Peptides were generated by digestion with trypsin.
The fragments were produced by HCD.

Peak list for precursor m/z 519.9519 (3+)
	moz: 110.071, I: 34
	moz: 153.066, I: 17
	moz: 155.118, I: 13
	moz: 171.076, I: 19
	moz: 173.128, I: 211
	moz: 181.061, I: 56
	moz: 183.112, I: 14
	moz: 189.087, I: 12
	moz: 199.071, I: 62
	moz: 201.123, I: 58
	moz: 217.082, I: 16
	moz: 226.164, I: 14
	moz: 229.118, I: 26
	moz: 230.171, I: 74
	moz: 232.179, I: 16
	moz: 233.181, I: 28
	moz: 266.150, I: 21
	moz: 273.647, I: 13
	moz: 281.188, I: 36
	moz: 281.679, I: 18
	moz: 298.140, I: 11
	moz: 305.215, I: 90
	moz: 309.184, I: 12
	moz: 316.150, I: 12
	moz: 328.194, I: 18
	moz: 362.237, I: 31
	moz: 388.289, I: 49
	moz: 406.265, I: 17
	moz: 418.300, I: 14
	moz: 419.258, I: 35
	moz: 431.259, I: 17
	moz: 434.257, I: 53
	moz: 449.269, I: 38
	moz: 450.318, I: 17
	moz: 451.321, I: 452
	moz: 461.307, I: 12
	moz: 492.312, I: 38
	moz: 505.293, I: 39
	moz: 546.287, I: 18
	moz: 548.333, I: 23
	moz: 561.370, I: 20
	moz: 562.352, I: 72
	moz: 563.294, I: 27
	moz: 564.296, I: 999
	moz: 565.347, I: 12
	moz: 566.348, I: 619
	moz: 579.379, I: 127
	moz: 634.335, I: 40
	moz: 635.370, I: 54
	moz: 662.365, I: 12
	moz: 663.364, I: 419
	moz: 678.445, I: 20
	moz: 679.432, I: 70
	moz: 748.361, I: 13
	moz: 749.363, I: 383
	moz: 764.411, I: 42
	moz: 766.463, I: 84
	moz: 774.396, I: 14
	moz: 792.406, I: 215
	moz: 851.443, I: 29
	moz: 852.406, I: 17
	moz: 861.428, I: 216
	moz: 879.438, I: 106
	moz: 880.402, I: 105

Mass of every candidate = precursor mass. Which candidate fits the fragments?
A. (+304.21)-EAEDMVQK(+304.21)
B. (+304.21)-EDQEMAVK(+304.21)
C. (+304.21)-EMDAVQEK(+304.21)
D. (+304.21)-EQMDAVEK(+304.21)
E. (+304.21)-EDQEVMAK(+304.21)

Selected: A, (+304.21)-EAEDMVQK(+304.21). Matched b and y ions: 9 for A, 4 for B, 3 for C, 4 for D and 4 for E.

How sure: 99%
Ions assigned: 451.321 [y1 +K(+304.21)]; 226.164 [y1++]; 579.379 [y2 +Q]; 678.445 [y3 +V]; 434.257 [b1 +(+304.21)-E]; 505.293 [b2 +A]; 634.335 [b3 +E]; 749.363 [b4 +D]; 880.402 [b5 +M]; 561.370 [y2-H2O]; 562.352 [y2-NH3]; 281.679 [y2-NH3++]; 406.265 [a1]; 852.406 [a5]; 305.215 [cleaved tag]
Probable co-eluting peptide: (+304.21)-GSDVESLDK(+304.21) (3+, m/z 519.96): 449.269 [b2]; 564.296 [b3]; 566.348 [y2]; 663.364 [b4]; 679.432 [y3]; 766.463 [y4]; 792.406 [b5]; 879.438 [b6]